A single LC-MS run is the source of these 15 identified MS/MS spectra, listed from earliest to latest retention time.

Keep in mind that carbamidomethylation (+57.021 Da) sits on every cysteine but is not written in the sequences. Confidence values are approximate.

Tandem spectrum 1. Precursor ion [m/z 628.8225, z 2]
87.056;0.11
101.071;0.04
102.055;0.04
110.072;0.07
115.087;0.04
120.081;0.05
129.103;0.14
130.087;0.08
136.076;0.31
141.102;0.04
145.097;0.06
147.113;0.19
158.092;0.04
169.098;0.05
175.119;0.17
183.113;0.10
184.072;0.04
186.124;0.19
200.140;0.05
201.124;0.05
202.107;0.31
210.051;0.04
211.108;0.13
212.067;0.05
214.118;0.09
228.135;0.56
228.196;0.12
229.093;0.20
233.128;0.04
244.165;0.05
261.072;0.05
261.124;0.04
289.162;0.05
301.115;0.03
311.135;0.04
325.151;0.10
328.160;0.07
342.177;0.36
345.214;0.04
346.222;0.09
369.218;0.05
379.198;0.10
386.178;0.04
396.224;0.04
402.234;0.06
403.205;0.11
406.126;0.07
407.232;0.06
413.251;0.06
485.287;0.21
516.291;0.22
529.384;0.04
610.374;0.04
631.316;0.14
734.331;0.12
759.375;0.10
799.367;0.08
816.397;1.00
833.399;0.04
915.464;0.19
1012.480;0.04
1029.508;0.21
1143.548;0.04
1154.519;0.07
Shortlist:
1) INNVGQDINNR (prob. 0.99)
Calculated mass: 1255.6269 Da | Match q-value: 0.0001 | Order taken from the database: none
Peaks accounted for: 175.119 [y1] | 289.162 [y2] | 403.205 [y3] | 516.291 [y4] | 631.316 [y5] | 759.375 [y6] | 816.397 [y7] | 915.464 [y8] | 1029.508 [y9] | 1143.548 [y10] | 228.135 [b2] | 342.177 [b3] | 158.092 [y1-NH3] | 386.178 [y3-NH3] | 799.367 [y7-NH3] | 1012.480 [y9-NH3] | 211.108 [b2-NH3] | 325.151 [b3-NH3] | 200.140 [a2] | 186.124 [internal-NV-CO] | 214.118 [internal-NV] | 229.093 [internal-NN] | 301.115 [internal-GQD] | 328.160 [internal-NNV] | 87.056 [imm. N] | 101.071 [imm. Q]

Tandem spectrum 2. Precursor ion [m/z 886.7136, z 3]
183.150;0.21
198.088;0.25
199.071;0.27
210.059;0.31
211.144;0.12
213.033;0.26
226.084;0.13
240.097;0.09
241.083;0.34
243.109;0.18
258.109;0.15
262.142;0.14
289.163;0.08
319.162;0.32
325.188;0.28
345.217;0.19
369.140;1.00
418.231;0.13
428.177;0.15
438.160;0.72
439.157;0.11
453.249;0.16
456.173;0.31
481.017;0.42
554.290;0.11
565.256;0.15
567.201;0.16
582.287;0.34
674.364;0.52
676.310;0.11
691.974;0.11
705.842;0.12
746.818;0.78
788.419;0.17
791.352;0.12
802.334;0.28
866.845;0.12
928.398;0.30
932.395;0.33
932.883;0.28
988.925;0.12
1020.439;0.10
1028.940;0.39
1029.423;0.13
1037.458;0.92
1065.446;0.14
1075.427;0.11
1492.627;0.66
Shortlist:
1) (pyro)-QEQSEPLNQEPSNEHHDEEVGDK (prob. 0.99)
Calculated mass: 2657.1114 Da | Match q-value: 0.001 | Order taken from the database: Q1-E2, E5-P6, N8-Q9, P11-E14, D22-K23
Peaks accounted for: 262.142 [y2] | 319.162 [y3] | 418.231 [y4] | 676.310 [y6] | 791.352 [y7] | 928.398 [y8] | 1065.446 [y9] | 1492.627 [y13] | 746.818 [y13++] | 932.395 [y16++] | 988.925 [y17++] | 241.083 [b2] | 369.140 [b3] | 456.173 [b4] | 1037.458 [b9] | 802.334 [y14-H2O++] | 866.845 [y15-NH3++] | 1028.940 [y18-NH3++] | 438.160 [b4-H2O] | 567.201 [b5-H2O] | 1020.439 [b9-NH3] | 428.177 [a4] | 183.150 [internal-PL-CO] | 211.144 [internal-PL] | 240.097 [internal-EQ-H2O] | 243.109 [internal-NQ] | 258.109 [internal-EQ] | 325.188 [internal-PLN] | 453.249 [internal-PLNQ] | 582.287 [internal-PLNQE]

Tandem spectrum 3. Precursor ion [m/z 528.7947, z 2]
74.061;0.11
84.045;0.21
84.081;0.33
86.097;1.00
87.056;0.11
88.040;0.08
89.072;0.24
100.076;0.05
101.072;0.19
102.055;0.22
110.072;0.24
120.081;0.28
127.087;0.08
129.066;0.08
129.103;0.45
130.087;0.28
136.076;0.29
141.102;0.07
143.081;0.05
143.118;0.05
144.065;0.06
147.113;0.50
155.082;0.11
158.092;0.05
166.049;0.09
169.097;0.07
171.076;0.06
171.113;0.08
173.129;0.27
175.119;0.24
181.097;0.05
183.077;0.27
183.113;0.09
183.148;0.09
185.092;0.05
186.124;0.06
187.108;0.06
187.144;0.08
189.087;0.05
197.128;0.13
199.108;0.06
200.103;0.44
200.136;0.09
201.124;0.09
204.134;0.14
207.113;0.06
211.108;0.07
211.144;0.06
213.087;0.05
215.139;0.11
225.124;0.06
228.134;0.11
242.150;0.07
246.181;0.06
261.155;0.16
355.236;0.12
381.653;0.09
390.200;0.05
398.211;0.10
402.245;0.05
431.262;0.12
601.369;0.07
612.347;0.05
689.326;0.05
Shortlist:
1) LNNNGLGIGGK (prob. 0.99)
Calculated mass: 1055.5724 Da | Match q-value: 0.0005 | Order taken from the database: L1-N2, G5-L6, G7-I8
Peaks accounted for: 147.113 [y1] | 204.134 [y2] | 261.155 [y3] | 431.262 [y5] | 601.369 [y7] | 228.134 [b2] | 129.103 [y1-H2O] | 130.087 [y1-NH3] | 186.124 [y2-H2O] | 187.108 [y2-NH3] | 211.108 [b2-NH3] | 84.081 [imm. K-NH3] | 86.097 [imm. L/I] | 87.056 [imm. N]

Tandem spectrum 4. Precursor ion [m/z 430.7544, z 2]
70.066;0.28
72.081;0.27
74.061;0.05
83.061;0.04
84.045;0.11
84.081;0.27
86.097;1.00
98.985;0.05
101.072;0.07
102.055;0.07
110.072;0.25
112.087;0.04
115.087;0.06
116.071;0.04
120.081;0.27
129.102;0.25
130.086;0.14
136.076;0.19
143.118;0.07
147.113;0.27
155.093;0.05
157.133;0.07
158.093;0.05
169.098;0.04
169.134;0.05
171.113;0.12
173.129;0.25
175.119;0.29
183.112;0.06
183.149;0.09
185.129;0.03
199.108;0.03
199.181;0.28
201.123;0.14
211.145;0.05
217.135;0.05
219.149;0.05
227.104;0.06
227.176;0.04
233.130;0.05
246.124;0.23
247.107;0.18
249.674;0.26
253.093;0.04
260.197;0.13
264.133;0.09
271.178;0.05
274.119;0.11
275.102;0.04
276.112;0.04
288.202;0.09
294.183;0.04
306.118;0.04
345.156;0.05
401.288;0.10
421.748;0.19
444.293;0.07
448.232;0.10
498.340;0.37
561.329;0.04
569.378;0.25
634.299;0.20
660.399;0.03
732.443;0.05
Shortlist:
1) QYAPLIR (prob. 0.99)
Calculated mass: 859.4916 Da | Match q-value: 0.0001 | Order taken from the database: none
Peaks accounted for: 175.119 [y1] | 288.202 [y2] | 401.288 [y3] | 498.340 [y4] | 249.674 [y4++] | 569.378 [y5] | 732.443 [y6] | 158.093 [y1-NH3] | 271.178 [y2-NH3] | 274.119 [b2-H2O] | 275.102 [b2-NH3] | 345.156 [b3-H2O] | 101.072 [a1] | 264.133 [a2] | 421.748 [p-H2O++] | 169.098 [internal-AP] | 183.149 [internal-PL-CO] | 199.181 [internal-LI-CO] | 211.145 [internal-PL] | 227.176 [internal-LI] | 70.066 [imm. P] | 84.045 [imm. Q-NH3] | 86.097 [imm. L/I] | 112.087 [imm. R-NH3] | 136.076 [imm. Y]

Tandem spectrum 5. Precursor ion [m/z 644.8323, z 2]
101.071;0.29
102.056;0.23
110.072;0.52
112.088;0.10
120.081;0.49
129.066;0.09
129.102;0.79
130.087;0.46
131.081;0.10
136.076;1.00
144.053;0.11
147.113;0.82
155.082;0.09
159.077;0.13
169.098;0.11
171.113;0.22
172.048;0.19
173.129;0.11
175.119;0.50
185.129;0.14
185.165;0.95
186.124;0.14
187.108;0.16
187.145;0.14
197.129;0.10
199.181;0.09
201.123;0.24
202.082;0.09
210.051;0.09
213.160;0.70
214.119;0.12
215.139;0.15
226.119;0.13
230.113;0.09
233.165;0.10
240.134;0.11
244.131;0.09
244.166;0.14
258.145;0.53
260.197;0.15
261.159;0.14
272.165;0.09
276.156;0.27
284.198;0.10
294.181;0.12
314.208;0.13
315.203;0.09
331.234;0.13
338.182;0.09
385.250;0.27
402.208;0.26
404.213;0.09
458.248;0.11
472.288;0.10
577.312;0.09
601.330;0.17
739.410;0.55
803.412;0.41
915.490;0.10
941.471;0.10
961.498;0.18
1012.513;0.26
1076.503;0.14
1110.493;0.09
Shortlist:
1) LVASDPEAIM(ox)AR (prob. 0.90)
Calculated mass: 1287.6493 Da | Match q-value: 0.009 | Order taken from the database: L1-V2, S4-D5, P6-E7, A8-A11
Peaks accounted for: 175.119 [y1] | 577.312 [y5] | 803.412 [y7] | 402.208 [y7++] | 1076.503 [y10] | 213.160 [b2] | 284.198 [b3] | 739.410 [y7-CH4SO] | 941.471 [y9-CH4SO] | 1012.513 [y10-CH4SO] | 185.165 [a2] | 240.134 [internal-VAS-H2O] | 258.145 [internal-VAS] | 102.056 [imm. E] | 112.088 [imm. R-NH3]

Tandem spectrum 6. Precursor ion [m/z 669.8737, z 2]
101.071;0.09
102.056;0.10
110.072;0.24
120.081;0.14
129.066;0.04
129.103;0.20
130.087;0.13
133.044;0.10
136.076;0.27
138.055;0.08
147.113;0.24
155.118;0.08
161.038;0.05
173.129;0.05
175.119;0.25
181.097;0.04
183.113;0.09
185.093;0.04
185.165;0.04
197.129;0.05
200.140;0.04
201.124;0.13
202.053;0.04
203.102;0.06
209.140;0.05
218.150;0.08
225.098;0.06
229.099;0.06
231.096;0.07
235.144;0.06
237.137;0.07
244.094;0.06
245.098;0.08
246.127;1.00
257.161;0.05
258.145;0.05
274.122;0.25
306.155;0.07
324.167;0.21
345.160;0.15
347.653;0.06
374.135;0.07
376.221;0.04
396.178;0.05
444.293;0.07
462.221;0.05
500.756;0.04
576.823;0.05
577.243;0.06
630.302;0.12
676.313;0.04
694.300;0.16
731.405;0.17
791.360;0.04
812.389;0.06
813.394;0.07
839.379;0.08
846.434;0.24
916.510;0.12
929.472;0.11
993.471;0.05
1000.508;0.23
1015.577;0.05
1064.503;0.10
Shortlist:
1) VSHVTVDVNQLK (prob. 0.90)
Calculated mass: 1337.7303 Da | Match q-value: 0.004 | Order taken from the database: V1-S2, T5-L11
Peaks accounted for: 147.113 [y1] | 916.510 [y8] | 1015.577 [y9] | 576.823 [y10++] | 324.167 [b3] | 129.103 [y1-H2O] | 130.087 [y1-NH3] | 306.155 [b3-H2O] | 101.071 [imm. Q] | 110.072 [imm. H]
Probable second peptide in the scan: CIAM(ox)DGTEGLVR/2 at m/z 669.31, with 175.119 [y1] | 274.122 [b2] | 345.160 [b3] | 444.293 [y4] | 731.405 [y7] | 846.434 [y8] | 993.471 [y9] | 1064.503 [y10]

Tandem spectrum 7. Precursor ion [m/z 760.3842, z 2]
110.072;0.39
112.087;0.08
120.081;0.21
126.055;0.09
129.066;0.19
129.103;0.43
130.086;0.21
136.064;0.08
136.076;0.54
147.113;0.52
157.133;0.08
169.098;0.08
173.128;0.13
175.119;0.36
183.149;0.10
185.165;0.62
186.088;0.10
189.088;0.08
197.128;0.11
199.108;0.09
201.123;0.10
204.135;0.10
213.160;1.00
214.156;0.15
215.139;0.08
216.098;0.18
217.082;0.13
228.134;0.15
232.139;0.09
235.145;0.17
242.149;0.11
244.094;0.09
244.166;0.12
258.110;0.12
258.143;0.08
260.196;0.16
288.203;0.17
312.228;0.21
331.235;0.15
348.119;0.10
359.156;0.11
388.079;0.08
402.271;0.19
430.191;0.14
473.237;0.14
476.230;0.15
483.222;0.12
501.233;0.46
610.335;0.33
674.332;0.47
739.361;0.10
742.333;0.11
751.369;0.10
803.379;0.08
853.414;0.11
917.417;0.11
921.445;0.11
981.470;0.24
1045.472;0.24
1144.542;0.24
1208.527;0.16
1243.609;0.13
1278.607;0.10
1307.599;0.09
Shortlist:
1) LVVYGANEPTPM(ox)GR (prob. 0.99)
Calculated mass: 1518.7501 Da | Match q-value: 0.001 | Order taken from the database: L1-V2, G5-A6, P9-T10, P11-M12
Peaks accounted for: 175.119 [y1] | 232.139 [y2] | 476.230 [y4] | 674.332 [y6] | 803.379 [y7] | 917.417 [y8] | 1045.472 [y10] | 1208.527 [y11] | 1307.599 [y12] | 213.160 [b2] | 312.228 [b3] | 610.335 [y6-CH4SO] | 853.414 [y8-CH4SO] | 981.470 [y10-CH4SO] | 1144.542 [y11-CH4SO] | 1243.609 [y12-CH4SO] | 185.165 [a2] | 751.369 [p-H2O++] | 112.087 [imm. R-NH3] | 136.076 [imm. Y]

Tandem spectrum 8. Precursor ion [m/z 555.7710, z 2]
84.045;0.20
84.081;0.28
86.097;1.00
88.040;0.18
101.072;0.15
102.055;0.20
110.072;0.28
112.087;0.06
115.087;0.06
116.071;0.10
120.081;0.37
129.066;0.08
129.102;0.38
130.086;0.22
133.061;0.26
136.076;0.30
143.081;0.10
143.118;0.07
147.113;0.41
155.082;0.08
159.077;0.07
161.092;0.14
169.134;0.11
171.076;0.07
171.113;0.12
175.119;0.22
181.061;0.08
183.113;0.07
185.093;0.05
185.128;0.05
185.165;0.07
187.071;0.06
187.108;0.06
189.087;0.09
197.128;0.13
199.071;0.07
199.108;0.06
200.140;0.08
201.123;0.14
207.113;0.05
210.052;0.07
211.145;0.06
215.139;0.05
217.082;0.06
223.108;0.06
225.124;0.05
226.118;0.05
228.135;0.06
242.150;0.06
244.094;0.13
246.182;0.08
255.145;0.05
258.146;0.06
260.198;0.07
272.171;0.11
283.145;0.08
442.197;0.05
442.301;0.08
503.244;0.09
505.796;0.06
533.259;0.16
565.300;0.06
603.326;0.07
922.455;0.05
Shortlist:
1) STDELTSMVK (prob. 0.90)
Calculated mass: 1109.5274 Da | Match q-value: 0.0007 | Order taken from the database: S1-T2, D3-L5, T6-M8
Peaks accounted for: 147.113 [y1] | 246.182 [y2] | 565.300 [y5] | 922.455 [y8] | 189.087 [b2] | 129.102 [y1-H2O] | 130.086 [y1-NH3] | 171.076 [b2-H2O] | 161.092 [a2] | 84.045 [imm. E-H2O] | 84.081 [imm. K-NH3] | 86.097 [imm. L/I] | 88.040 [imm. D] | 102.055 [imm. E]

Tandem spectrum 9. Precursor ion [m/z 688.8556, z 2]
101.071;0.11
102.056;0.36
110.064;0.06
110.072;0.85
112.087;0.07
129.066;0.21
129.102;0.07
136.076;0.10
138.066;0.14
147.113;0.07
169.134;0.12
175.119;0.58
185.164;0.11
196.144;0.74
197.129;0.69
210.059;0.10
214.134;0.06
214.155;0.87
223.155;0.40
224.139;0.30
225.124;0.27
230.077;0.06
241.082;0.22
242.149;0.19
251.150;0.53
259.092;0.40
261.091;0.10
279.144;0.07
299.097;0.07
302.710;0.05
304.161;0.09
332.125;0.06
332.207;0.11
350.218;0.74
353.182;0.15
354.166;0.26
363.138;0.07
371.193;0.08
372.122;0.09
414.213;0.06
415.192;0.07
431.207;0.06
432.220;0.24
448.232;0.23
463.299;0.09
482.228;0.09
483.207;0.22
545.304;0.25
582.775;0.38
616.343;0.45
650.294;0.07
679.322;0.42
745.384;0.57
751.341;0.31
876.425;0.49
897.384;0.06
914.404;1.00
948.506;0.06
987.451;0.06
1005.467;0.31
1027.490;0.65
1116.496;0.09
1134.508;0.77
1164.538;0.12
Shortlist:
1) VLHLYTSDCLR (prob. 0.99)
Calculated mass: 1375.6918 Da | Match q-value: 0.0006 | Order taken from the database: V1-L2, S7-D8, C9-L10
Peaks accounted for: 175.119 [y1] | 448.232 [y3] | 650.294 [y5] | 751.341 [y6] | 914.404 [y7] | 1027.490 [y8] | 1164.538 [y9] | 582.775 [y9++] | 350.218 [b3] | 463.299 [b4] | 431.207 [y3-NH3] | 897.384 [y7-NH3] | 332.207 [b3-H2O] | 185.164 [a2] | 414.213 [internal-HLY] | 110.072 [imm. H] | 112.087 [imm. R-NH3] | 136.076 [imm. Y]
Probable second peptide in the scan: QIEEMEALQER/2 at m/z 688.33, with 242.149 [b2] | 304.161 [y2] | 371.193 [b3] | 432.220 [y3] | 545.304 [y4] | 616.343 [y5] | 745.384 [y6] | 876.425 [y7] | 1005.467 [y8] | 1134.508 [y9]

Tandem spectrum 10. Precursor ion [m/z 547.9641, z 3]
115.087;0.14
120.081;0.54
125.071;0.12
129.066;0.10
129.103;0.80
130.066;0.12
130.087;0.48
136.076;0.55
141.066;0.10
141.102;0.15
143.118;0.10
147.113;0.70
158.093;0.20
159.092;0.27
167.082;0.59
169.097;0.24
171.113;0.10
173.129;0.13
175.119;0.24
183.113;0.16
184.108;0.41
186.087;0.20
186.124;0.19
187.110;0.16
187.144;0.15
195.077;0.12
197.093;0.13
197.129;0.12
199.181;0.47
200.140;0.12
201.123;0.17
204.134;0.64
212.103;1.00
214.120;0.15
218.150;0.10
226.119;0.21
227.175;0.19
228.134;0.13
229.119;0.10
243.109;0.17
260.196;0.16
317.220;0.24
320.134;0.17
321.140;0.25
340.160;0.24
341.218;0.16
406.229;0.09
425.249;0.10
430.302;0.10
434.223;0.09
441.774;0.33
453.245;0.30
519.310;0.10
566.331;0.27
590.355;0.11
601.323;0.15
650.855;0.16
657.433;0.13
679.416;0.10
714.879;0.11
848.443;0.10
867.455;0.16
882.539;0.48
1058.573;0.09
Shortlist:
1) VNQVEINRDQWLK (prob. 0.90)
Calculated mass: 1640.8635 Da | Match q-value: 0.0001 | Order taken from the database: V1-N2, E5-W11
Peaks accounted for: 147.113 [y1] | 260.196 [y2] | 601.323 [y9++] | 650.855 [y10++] | 714.879 [y11++] | 214.120 [b2] | 129.103 [y1-H2O] | 130.087 [y1-NH3] | 197.093 [b2-NH3] | 186.124 [a2] | 159.092 [imm. W]

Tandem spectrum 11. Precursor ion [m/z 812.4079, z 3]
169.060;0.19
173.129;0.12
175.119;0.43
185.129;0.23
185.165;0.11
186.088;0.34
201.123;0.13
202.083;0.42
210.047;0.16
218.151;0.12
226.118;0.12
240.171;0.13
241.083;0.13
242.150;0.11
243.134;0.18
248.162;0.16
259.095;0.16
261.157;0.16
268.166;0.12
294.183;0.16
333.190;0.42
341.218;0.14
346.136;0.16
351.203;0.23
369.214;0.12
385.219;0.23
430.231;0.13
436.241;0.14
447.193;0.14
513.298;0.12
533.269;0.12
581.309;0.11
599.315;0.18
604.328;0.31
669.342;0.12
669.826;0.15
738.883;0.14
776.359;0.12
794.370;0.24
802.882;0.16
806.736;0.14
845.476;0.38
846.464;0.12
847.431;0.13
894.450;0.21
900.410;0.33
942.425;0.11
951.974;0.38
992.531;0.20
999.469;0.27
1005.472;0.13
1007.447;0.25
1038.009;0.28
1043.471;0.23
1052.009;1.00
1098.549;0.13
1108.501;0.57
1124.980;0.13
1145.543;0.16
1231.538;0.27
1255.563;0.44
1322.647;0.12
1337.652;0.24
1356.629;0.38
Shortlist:
1) RLDQEEEVVPAIRHDDAEWK (prob. 0.90)
Calculated mass: 2434.1877 Da | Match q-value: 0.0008 | Order taken from the database: R1-D3, Q4-E7, P10-D15, A17-E18, W19-K20
Peaks accounted for: 333.190 [y2] | 533.269 [y4] | 1337.652 [y11] | 669.342 [y11++] | 385.219 [b3] | 900.410 [b7] | 999.469 [b8] | 1098.549 [b9] | 894.450 [b15++] | 951.974 [b16++] | 1052.009 [b18++] | 806.736 [p-NH3+++] | 268.166 [internal-VPA]

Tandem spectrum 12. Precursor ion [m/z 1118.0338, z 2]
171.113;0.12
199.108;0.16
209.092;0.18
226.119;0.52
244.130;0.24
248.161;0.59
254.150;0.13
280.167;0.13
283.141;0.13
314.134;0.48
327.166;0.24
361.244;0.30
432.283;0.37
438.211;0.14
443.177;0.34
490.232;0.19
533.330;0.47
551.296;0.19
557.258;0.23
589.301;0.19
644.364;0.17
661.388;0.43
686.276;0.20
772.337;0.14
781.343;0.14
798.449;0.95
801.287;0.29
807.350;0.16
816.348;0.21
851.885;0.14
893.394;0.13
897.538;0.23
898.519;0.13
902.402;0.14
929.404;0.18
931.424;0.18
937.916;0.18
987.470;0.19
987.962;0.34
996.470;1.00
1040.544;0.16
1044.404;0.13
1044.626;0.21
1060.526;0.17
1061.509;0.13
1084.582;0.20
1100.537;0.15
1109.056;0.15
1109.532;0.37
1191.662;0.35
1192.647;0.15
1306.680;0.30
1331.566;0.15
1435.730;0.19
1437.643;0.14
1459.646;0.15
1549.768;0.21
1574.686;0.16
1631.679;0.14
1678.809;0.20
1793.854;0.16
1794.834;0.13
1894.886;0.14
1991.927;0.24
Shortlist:
1) DKPTDENEDFFVHQTAITK (prob. 0.99)
Calculated mass: 2234.0491 Da | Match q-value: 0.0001 | Order taken from the database: F10-V12, T18-K19
Peaks accounted for: 248.161 [y2] | 361.244 [y3] | 432.283 [y4] | 533.330 [y5] | 661.388 [y6] | 798.449 [y7] | 1191.662 [y10] | 1306.680 [y11] | 1435.730 [y12] | 1549.768 [y13] | 1678.809 [y14] | 1793.854 [y15] | 1894.886 [y16] | 1991.927 [y17] | 996.470 [y17++] | 1060.526 [y18++] | 244.130 [b2] | 557.258 [b5] | 1044.404 [b9] | 1574.686 [b13] | 851.885 [b14++] | 902.402 [b15++] | 937.916 [b16++] | 644.364 [y6-NH3] | 987.470 [y17-H2O++] | 987.962 [y17-NH3++] | 226.119 [b2-H2O] | 893.394 [b15-H2O++] | 929.404 [b16-NH3++] | 1109.532 [p-NH3++] | 171.113 [internal-PT-CO] | 199.108 [internal-PT] | 314.134 [internal-PTD] | 438.211 [internal-HQTA] | 443.177 [internal-PTDE]

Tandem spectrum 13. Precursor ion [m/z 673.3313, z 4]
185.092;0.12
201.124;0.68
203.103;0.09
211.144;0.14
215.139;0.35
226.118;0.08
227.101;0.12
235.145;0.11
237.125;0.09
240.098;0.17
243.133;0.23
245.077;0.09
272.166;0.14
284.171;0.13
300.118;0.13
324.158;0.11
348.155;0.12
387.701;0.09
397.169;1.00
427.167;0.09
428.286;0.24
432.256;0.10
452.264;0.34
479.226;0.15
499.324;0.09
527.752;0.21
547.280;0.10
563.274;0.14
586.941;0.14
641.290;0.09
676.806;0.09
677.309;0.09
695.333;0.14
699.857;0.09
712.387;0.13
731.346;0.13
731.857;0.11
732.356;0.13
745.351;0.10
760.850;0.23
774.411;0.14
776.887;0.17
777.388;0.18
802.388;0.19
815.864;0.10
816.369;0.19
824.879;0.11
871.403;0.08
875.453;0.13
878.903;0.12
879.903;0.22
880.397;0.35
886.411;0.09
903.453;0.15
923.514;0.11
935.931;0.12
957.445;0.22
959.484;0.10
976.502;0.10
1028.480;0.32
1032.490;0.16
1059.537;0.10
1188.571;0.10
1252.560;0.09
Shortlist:
1) TVAPDARQYPEPIEM(ox)TYM(ox)LPAHK (prob. 0.90)
Calculated mass: 2689.2880 Da | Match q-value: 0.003 | Order taken from the database: T1-V2, A3-E11, P12-I13, E14-M15, M18-L19, P20-A21, H22-K23
Peaks accounted for: 284.171 [y2] | 452.264 [y4] | 712.387 [y6] | 875.453 [y7] | 976.502 [y8] | 1252.560 [y10] | 731.857 [y12++] | 201.124 [b2] | 959.484 [y8-NH3] | 1059.537 [y9-CH4SO] | 1188.571 [y10-CH4SO] | 699.857 [y12-CH4SO++] | 732.356 [y12++ isotope]

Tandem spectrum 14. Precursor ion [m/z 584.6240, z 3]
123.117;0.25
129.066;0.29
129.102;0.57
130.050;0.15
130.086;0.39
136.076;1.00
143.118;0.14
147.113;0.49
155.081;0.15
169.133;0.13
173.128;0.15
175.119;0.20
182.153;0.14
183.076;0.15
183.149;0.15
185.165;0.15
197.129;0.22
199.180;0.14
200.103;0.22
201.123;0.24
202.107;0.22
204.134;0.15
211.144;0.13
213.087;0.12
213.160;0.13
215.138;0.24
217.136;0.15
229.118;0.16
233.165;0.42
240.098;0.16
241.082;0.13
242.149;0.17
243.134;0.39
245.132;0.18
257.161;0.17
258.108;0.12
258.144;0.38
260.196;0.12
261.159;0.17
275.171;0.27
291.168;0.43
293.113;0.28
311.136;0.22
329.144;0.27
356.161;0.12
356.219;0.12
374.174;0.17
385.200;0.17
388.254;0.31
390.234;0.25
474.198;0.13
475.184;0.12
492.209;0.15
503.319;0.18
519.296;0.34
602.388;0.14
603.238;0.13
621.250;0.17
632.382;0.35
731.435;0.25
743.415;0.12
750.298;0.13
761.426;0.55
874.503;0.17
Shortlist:
1) QAEYEEQIEIMLQK (prob. 0.99)
Calculated mass: 1750.8448 Da | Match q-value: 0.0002 | Order taken from the database: Q1-A2
Peaks accounted for: 147.113 [y1] | 275.171 [y2] | 388.254 [y3] | 519.296 [y4] | 632.382 [y5] | 761.426 [y6] | 874.503 [y7] | 200.103 [b2] | 329.144 [b3] | 492.209 [b4] | 621.250 [b5] | 750.298 [b6] | 129.102 [y1-H2O] | 130.086 [y1-NH3] | 257.161 [y2-H2O] | 258.144 [y2-NH3] | 743.415 [y6-H2O] | 183.076 [b2-NH3] | 311.136 [b3-H2O] | 474.198 [b4-H2O] | 475.184 [b4-NH3] | 603.238 [b5-H2O] | 215.138 [internal-IE-CO] | 217.136 [internal-IM-CO] | 240.098 [internal-EQ-H2O] | 242.149 [internal-QI] | 243.134 [internal-IE] | 245.132 [internal-IM] | 258.108 [internal-EQ] | 293.113 [internal-EY] | 356.161 [internal-EIM-H2O] | 356.219 [internal-IEI] | 374.174 [internal-EIM] | 136.076 [imm. Y]

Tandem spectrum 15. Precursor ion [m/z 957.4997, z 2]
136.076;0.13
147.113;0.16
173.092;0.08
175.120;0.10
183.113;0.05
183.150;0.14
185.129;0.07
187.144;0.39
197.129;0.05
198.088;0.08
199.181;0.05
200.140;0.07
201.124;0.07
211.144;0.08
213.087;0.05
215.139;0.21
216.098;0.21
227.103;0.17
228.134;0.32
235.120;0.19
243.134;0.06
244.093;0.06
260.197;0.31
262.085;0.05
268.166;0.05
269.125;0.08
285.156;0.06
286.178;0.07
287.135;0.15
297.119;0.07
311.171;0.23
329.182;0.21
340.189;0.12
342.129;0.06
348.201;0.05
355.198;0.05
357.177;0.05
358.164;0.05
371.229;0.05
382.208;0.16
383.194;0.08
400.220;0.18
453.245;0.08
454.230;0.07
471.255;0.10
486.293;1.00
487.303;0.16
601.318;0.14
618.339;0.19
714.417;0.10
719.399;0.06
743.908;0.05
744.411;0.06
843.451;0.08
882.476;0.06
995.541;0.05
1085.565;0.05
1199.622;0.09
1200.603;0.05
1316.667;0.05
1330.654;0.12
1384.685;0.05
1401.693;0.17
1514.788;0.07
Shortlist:
1) INTALAMNELELDPEIK (prob. 0.99)
Calculated mass: 1912.9816 Da | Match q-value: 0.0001 | Order taken from the database: I1-N2, E9-L10, P14-E15
Peaks accounted for: 147.113 [y1] | 260.197 [y2] | 486.293 [y4] | 601.318 [y5] | 843.451 [y7] | 1085.565 [y9] | 1199.622 [y10] | 1330.654 [y11] | 1401.693 [y12] | 1514.788 [y13] | 228.134 [b2] | 329.182 [b3] | 400.220 [b4] | 1200.603 [b11] | 371.229 [y3-H2O] | 1384.685 [y12-NH3] | 311.171 [b3-H2O] | 382.208 [b4-H2O] | 383.194 [b4-NH3] | 200.140 [a2] | 173.092 [internal-TA] | 185.129 [internal-AL] | 198.088 [internal-NT-H2O] | 213.087 [internal-DP] | 215.139 [internal-EL-CO] | 216.098 [internal-NT] | 227.103 [internal-PE] | 243.134 [internal-EL] | 244.093 [internal-NE] | 268.166 [internal-TAL-H2O] | 269.125 [internal-NTA-H2O] | 286.178 [internal-TAL] | 287.135 [internal-NTA] | 340.189 [internal-PEI] | 342.129 [internal-DPE] | 357.177 [internal-NEL] | 358.164 [internal-ELD]

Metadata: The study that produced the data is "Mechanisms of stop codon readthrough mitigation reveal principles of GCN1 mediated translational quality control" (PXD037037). Species in the dataset: Caenorhabditis elegans and Homo sapiens. Proteins were digested with trypsin. Spectra were recorded on Q Exactive HF using HCD fragmentation.